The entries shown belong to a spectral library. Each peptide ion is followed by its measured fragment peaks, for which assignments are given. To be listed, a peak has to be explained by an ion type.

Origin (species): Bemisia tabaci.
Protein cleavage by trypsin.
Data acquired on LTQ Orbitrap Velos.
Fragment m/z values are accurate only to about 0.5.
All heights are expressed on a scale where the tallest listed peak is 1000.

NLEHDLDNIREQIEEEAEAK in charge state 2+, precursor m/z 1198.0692
547.3 51 = y5
592.3 93 = b5-NH3
609.2 160 = b5
676.3 77 = y6
722.4 64 = b6
787.2 50 = y7-H2O
805.4 63 = y7
820.3 172 = b7-NH3
821.4 48 = b7-NH3 iso1
837.3 395 = b7 or y14 2+
894.1 91 = y15 2+
918.4 46 = y8
951.3 97 = b8
1020.0 559 = y17 2+
1025.1 336 = b17 2+
1046.4 92 = y9 or b9-H2O
1064.4 111 = b9
1084.6 130 = y18 2+
1089.6 1000 = b18 2+
1125.2 787 = b19 2+
1141.1 97 = y19 2+
1157.2 65 = y10-H2O
1175.5 61 = y10
1331.4 89 = y11
1349.5 97 = b11
1350.5 45 = b11 iso1
1444.5 48 = y12
1477.5 59 = b12
1541.6 89 = y13-NH3
1558.5 559 = y13
1559.5 486 = y13 iso1
1590.6 141 = b13
1591.6 109 = b13 iso1
1673.6 48 = y14
1702.7 56 = b14-NH3
1719.6 178 = b14
1720.6 124 = b14 iso1
1768.7 50 = y15-H2O
1786.7 314 = y15
1787.7 210 = y15 iso1
1848.6 101 = b15
1849.6 73 = b15 iso1
1883.7 49 = y16-H2O
1977.8 174 = b16
1978.9 91 = b16 iso1
Estimated confidence: 99%

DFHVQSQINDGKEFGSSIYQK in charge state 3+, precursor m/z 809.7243
499.2 119 = b4
622.4 322 = y11 2+
627.4 66 = b5
628.3 34 = b5 iso1
638.3 50 = y5
680.0 267 = y12 2+
714.3 37 = b6
722.6 1000 = y19 3+
725.4 39 = y6
737.1 163 = y13 2+
771.6 776 = y20 3+
782.4 186 = y7
783.4 82 = y7 iso1
793.6 104 = y14 2+
842.3 51 = b7
901.1 302 = y16 2+
929.4 158 = y8
930.4 115 = y8 iso1
955.4 209 = b8
965.1 429 = y17 2+
1014.6 552 = y18 2+
1058.3 233 = y9
1059.4 100 = y9 iso1
1083.0 79 = y19 2+
1141.1 78 = b20 2+
1184.4 93 = b10
1241.4 36 = b11
1472.7 27 = y13
1473.6 30 = y13 iso1
Estimated confidence: 99%

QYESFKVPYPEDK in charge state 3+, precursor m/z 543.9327
262.3 86 = y2
375.1 649 = y6 2+ or y9 3+
424.1 556 = y7 2+
481.5 252 = b8-H2O 2+
488.3 368 = y4 or y8 2+
605.5 148 = y10 2+
620.2 81 = b10 2+
651.4 40 = y5
676.0 343 = b11-H2O 2+
748.3 1000 = y6
749.3 256 = y6 iso1
765.3 215 = b6-H2O
783.4 55 = b6
882.4 23 = b7
Estimated confidence: 99%